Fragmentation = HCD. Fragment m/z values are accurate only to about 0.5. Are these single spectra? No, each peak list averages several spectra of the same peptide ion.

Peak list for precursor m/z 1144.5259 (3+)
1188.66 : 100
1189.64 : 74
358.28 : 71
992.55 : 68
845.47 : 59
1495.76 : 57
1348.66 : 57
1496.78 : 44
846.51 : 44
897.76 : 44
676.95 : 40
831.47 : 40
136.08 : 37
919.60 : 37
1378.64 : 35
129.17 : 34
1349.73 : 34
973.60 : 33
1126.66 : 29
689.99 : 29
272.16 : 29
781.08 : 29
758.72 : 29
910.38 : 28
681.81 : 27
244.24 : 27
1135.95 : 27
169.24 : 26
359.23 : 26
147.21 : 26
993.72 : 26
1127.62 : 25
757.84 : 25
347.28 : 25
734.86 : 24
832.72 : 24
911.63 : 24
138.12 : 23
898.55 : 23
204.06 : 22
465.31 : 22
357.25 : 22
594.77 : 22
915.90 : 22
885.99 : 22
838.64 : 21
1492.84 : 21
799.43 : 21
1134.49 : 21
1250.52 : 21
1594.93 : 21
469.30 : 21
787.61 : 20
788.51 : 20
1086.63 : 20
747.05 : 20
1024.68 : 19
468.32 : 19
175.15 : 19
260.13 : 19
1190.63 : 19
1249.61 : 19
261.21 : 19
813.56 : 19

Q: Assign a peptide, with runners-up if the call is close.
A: YLADRDGAGNTDELSMQVFC[Carbamidomethyl]PVFGSSQQPNK
P(correct): 99%

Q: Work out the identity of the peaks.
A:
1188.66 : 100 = y11
1189.64 : 74 = y11 iso1
358.28 : 71 = y3
992.55 : 68 = y9
845.47 : 59 = y8
1495.76 : 57 = y13
1348.66 : 57 = y12
1496.78 : 44 = y13 iso1
846.51 : 44 = ?
897.76 : 44 = ?
676.95 : 40 = ?
831.47 : 40 = ?
136.08 : 37 = Y immonium
919.60 : 37 = b17++
1378.64 : 35 = b13
129.17 : 34 = y1-H2O
1349.73 : 34 = ?
973.60 : 33 = ?
1126.66 : 29 = ?
689.99 : 29 = b13++
272.16 : 29 = ?
781.08 : 29 = b15-H2O++
758.72 : 29 = ?
910.38 : 28 = ?
681.81 : 27 = ?
244.24 : 27 = ?
1135.95 : 27 = ?
169.24 : 26 = ?
359.23 : 26 = ?
147.21 : 26 = y1
993.72 : 26 = y9 iso1
1127.62 : 25 = ?
757.84 : 25 = ?
347.28 : 25 = ?
734.86 : 24 = ?
832.72 : 24 = ?
911.63 : 24 = ?
138.12 : 23 = ?
898.55 : 23 = ?
204.06 : 22 = ?
465.31 : 22 = ?
357.25 : 22 = ?
594.77 : 22 = y11++
915.90 : 22 = ?
885.99 : 22 = ?
838.64 : 21 = ?
1492.84 : 21 = ?
799.43 : 21 = ?
1134.49 : 21 = b11
1250.52 : 21 = ?
1594.93 : 21 = y14
469.30 : 21 = y4-NH3
787.61 : 20 = ?
788.51 : 20 = ?
1086.63 : 20 = ?
747.05 : 20 = ?
1024.68 : 19 = ?
468.32 : 19 = y4-H2O
175.15 : 19 = ?
260.13 : 19 = ?
1190.63 : 19 = ?
1249.61 : 19 = b12
261.21 : 19 = y2
813.56 : 19 = ?